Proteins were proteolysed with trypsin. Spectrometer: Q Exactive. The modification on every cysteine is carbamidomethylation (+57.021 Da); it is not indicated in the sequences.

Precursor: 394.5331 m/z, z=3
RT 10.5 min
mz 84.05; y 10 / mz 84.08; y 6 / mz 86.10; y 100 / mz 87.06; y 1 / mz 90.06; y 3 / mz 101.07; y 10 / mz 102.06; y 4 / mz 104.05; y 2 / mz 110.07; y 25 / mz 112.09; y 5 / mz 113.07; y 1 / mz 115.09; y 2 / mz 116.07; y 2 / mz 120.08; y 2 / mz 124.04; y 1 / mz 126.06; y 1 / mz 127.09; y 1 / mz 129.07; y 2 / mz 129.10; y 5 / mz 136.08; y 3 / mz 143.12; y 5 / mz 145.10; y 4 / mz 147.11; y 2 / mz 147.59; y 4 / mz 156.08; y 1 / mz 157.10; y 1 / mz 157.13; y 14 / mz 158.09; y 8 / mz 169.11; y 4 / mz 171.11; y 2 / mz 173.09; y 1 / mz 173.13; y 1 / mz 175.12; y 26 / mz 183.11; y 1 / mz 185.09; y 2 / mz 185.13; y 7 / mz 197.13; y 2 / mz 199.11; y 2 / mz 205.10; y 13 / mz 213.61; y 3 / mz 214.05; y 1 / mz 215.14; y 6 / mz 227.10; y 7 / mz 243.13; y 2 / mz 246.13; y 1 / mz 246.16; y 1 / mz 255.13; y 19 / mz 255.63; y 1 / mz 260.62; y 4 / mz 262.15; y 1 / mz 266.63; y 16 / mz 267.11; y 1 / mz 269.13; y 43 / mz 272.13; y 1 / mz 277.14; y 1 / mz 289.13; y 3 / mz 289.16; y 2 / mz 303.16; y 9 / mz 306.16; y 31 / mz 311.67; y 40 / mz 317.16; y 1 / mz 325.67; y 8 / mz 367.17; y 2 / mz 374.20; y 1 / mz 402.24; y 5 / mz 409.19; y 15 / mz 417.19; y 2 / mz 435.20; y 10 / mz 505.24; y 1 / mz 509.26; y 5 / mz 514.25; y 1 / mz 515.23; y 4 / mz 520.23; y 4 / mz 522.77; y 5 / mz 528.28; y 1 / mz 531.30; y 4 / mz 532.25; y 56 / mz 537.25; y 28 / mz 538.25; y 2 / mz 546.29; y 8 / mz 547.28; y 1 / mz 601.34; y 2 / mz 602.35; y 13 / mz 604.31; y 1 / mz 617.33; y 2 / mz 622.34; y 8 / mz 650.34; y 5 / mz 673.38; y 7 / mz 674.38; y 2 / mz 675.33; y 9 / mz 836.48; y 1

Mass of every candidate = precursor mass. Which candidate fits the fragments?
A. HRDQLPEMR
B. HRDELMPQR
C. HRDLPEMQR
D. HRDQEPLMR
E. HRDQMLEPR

The answer is A.

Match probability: 99%
Assignments: 175.12 [y1], 306.16 [y2], 435.20 [y3], 532.25 [y4], 266.63 [y4++], 522.77 [y8++], 147.59 [b2++], 409.19 [b3], 205.10 [b3++], 537.25 [b4], 269.13 [b4++], 650.34 [b5], 325.67 [b5++], 374.20 [b6++], 158.09 [y1-NH3], 289.13 [y2-NH3], 417.19 [y3-H2O], 514.25 [y4-H2O], 515.23 [y4-NH3], 277.14 [b2-NH3], 520.23 [b4-NH3], 260.62 [b4-NH3++], 317.16 [b5-NH3++], 509.26 [a4], 622.34 [a5], 199.11 [int. PE-CO], 227.10 [int. PE], 272.13 [int. RD], 84.05 [immonium E-H2O], 86.10 [immonium L/I], 101.07 [immonium Q], 102.06 [immonium E], 104.05 [immonium M], 110.07 [immonium H], 112.09 [immonium R-NH3]